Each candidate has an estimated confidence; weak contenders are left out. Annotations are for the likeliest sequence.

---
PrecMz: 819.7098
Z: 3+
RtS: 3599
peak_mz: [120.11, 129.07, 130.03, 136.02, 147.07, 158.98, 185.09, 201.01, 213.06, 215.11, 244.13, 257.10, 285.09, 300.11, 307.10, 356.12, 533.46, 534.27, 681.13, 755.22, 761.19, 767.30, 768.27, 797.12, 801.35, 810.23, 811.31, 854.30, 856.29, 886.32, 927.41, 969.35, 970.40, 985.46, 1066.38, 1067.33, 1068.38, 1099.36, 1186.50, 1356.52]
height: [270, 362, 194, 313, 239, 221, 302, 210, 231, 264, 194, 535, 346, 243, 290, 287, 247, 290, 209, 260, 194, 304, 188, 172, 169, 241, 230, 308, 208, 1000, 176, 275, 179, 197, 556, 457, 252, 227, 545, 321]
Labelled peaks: 147.07 is y1 +K, 307.10 is y2 +C[Carbamidomethyl], 285.09 is y4++ +YV, 767.30 is y6 +PT, 854.30 is y7 +S, 969.35 is y8 +D, 1066.38 is y9 +P, 761.19 is b6, 129.07 is y1-H2O, 856.29 is b7-H2O, 927.41 is b8-H2O, 215.11 is a2, 120.11 is immonium F, 136.02 is immonium Y, 768.27 is y6 iso1, 970.40 is y8 iso1, 1067.33 is y9 iso1
Assignment: ELQKFDLAEDSDPDSPTYVC[Carbamidomethyl]K
How sure: 90%
Other contenders: none
Mods: carbamidomethylation on C20 | Bonds covered: 8 of 20 | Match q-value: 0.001 | Source protein: MACPF domain-containing protein (A0A913YFY8) | Protein positions: 369-389 | Measured neutral mass: 2456.108 Da

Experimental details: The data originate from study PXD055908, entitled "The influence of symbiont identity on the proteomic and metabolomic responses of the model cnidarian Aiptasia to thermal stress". This sample is of Exaiptasia diaphana origin. Sample conditions: material: host tissue fraction (symbionts removed). The peptides come from proteins digested with trypsin. Acquisition details: instrument Orbitrap Fusion Lumos, fragmentation HCD. Fragment tolerance: 0.5 m/z.